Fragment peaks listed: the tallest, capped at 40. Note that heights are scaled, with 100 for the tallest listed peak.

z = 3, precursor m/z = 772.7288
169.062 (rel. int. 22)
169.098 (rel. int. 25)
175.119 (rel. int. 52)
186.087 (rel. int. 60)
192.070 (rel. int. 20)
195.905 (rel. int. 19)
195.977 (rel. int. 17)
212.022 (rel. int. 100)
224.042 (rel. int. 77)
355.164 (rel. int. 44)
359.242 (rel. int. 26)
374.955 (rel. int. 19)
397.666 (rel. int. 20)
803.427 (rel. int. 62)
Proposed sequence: GQYIDVVEVPAADGVTDLDALR [low]
Labelled peaks: 175.119: y1, 359.242: y3, 803.427: y7, 186.087: b2, 169.062: b2-17, 355.164: PAAD internal

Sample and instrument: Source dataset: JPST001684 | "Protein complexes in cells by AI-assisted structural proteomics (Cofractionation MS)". The specimen is from Bacillus subtilis subsp. subtilis str. 168. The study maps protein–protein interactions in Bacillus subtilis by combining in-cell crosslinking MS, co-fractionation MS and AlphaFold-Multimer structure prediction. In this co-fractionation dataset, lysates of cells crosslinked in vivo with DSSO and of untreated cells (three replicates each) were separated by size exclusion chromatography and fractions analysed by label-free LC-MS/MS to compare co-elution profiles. Conditions of this sample: strain: 168. Cleavage enzyme: trypsin. The instrument was Q Exactive.